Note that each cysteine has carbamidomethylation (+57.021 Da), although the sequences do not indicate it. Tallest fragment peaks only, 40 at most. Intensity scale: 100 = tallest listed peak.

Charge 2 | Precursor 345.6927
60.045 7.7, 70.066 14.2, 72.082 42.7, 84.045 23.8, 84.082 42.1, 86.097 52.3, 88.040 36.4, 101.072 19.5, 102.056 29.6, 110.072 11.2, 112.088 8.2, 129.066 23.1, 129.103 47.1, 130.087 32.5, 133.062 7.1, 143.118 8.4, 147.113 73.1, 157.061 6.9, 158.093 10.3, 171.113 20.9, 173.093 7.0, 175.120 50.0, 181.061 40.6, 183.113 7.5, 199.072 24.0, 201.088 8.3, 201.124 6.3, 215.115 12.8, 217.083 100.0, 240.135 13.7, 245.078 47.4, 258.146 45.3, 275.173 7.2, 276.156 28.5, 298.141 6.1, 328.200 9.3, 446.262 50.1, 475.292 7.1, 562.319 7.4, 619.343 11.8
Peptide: AGSSLQK
P(correct): 99%
PTMs: none; Calculated mass: 689.3708 Da; Intensity explained: 40%; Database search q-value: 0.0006; Protein's organism: Homo sapiens; Precursor neutral mass: 689.371 Da; Residues whose order the peaks leave open: S4-L5
Ion assignments: {"y1+": 147.113, "imm. L/I": 86.097, "y1-H2O+": 129.103, "y2-NH3+": 258.146, "imm. K-NH3": 84.082, "y1-NH3+": 130.087, "imm. Q-NH3": 84.045, "b2+": 129.066, "a2+": 101.072, "y6+": 619.343, "imm. S": 60.045, "y5+": 562.319, "y2+": 275.173, "y4+": 475.292}

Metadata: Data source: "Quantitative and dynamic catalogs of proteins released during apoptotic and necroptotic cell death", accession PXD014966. The sample was prepared from Homo sapiens. The study maps proteins released by human myeloid cells undergoing TNF-induced apoptosis or necroptosis using label-free proteomics in time-course experiments. These runs are total proteomes of cells treated with vehicle, a caspase inhibitor, or TNF plus a SMAC mimetic for 1 to 7 hours. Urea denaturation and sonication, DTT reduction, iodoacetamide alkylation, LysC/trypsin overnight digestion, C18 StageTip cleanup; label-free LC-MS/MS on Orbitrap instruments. Experimental condition: time: 7 h; method: label-free. Digestion enzyme: trypsin. Which fragmentation method? HCD.